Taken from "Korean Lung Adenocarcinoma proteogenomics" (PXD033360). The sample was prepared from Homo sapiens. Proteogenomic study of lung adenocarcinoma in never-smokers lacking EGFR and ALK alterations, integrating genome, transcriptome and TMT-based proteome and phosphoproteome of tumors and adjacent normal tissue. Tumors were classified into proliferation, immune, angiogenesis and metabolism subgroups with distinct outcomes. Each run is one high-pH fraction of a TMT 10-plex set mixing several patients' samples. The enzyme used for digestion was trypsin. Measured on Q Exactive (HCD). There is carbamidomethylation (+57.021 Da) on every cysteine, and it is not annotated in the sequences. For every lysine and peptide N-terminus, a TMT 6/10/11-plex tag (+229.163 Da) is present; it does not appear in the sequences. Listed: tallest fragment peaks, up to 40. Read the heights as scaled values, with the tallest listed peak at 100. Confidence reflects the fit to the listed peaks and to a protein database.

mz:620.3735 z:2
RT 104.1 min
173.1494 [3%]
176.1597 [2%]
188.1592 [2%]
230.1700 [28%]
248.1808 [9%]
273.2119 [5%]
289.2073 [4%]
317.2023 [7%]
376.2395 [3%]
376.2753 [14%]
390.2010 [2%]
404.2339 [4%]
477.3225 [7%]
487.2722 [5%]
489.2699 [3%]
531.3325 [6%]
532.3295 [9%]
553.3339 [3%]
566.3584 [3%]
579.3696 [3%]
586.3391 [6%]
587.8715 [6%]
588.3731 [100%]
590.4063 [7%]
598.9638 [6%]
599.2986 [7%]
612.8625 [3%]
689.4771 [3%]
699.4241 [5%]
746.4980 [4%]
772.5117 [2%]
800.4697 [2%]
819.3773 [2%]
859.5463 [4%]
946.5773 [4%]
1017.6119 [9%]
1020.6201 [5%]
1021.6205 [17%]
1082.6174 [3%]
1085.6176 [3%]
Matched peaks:
376.2753 → y(1) +K
477.3225 → y(2) +T
590.4063 → y(3) +L
689.4771 → y(4) +V
317.2023 → b(1) +S
404.2339 → b(2) +S
772.5117 → y(5)-CH4SO
859.5463 → y(6)-CH4SO
487.2722 → b(3)-CH4SO
586.3391 → b(4)-CH4SO
699.4241 → b(5)-CH4SO
800.4697 → b(6)-CH4SO
289.2073 → a(1)
376.2395 → a(2)
588.3731 → precursor-CH4SO 2+
230.1700 → cleaved tag
First choice: SSM(ox)VLTK
Estimated probability: 99%
Other candidates: nothing close
Modifications: oxidation on M3
Elemental formula: C48[13C]8H100N10[15N]2O16S
Calculated monoisotopic mass: 1238.7310 Da
Mass error: +1.2 ppm
Explained intensity: 63%
Cleavages seen: 6 of 6
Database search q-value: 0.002
Peptide ends: one end was not made by the enzyme
Order taken from the database: none